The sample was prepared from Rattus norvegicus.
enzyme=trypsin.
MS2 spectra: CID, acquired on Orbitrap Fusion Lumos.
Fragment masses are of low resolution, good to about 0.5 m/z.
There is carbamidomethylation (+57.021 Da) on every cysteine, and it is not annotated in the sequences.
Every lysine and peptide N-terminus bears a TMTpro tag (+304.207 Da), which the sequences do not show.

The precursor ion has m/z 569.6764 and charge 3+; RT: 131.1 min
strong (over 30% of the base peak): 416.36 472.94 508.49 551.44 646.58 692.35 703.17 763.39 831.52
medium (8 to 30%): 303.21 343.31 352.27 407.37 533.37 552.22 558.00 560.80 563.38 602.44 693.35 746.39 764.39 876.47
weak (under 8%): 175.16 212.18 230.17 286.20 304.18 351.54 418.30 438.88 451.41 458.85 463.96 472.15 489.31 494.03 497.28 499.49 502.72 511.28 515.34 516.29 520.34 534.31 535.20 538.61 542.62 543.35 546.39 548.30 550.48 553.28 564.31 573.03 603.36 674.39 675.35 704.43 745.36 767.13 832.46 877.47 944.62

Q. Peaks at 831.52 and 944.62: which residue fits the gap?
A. The observed gap, 113.10, agrees with the residue mass of leucine or isoleucine (L/I), 113.08.

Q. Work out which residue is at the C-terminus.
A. R, that is, arginine.

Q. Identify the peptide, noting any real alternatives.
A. {"LALTQLAEFLQR": "99%"}

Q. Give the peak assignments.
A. 175.16 (y1); 303.21 (y2); 416.36 (y3); 563.38 (y4); 692.35 (y5); 763.39 (y6); 876.47 (y7); 438.88 (y7++); 418.30 (b1); 489.31 (b2); 602.44 (b3); 352.27 (b4++); 831.52 (b5); 944.62 (b6); 472.94 (b6++); 508.49 (b7++); 646.58 (b9++); 703.17 (b10++); 674.39 (y5-H2O); 675.35 (y5-NH3); 745.36 (y6-H2O); 746.39 (y6-NH3); 564.31 (y4 M+1); 603.36 (b3 M+1); 693.35 (y5 M+1); 764.39 (y6 M+1); 832.46 (b5 M+1); 877.47 (y7 M+1)